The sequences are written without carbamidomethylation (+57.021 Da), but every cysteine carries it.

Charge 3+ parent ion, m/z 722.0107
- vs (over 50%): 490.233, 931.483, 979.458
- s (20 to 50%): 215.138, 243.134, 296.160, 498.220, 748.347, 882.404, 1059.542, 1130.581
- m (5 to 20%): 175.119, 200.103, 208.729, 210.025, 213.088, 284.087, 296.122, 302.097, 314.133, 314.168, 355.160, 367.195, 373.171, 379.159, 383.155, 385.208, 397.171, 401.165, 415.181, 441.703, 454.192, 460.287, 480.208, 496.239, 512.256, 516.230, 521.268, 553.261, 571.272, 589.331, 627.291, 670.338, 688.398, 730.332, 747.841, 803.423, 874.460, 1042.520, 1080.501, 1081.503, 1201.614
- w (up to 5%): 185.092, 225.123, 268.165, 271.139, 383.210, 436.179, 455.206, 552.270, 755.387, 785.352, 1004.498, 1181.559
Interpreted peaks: 175.119 -> y1, 284.087 -> b3-H2O, 296.122 -> int. PDT-H2O, 296.160 -> int. TPP, 302.097 -> b3, 314.133 -> int. PDT, 373.171 -> a4, 383.155 -> b4-H2O, 383.210 -> y3, 401.165 -> b4, 415.181 -> int. PDTT, 441.703 -> y8^2+, 490.233 -> y9^2+, 496.239 -> b5-H2O, 512.256 -> y4, 516.230 -> int. PDTTT, 553.261 -> b6-H2O, 571.272 -> b6, 627.291 -> y5, 670.338 -> b7, 747.841 -> y14^2+, 785.352 -> y7, 979.458 -> y9, 1080.501 -> y10, 1081.503 -> y10 iso1, 1181.559 -> y11
Assignment: EGDVLGVPDTTTPPSADEHAR (confidence 99%)
PTMs: none | Chemical formula: C90H142N26O36 | Calculated mass: 2163.0080 Da | Cleavages seen: 13 of 20 | Species: Amycolatopsis mediterranei | Precursor neutral mass: 2163.010 Da
Likely co-fragmented peptide: ELAAQGADVEATIR [z=2] - 243.134 -> b2, 314.168 -> b3, 385.208 -> b4, 460.287 -> y4, 589.331 -> y5, 688.398 -> y6, 803.423 -> y7, 874.460 -> y8, 931.483 -> y9, 1059.542 -> y10, 1130.581 -> y11, 1201.614 -> y12

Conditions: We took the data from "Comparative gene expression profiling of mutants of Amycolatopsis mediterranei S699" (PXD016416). The sample analysed here came from Amycolatopsis mediterranei S699. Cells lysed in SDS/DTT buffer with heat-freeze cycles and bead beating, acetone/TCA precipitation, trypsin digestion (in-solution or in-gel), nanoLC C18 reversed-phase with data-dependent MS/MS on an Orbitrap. Conditions of this sample: material: cells. Protease for the digest: trypsin. Note that the instrument was Q Exactive.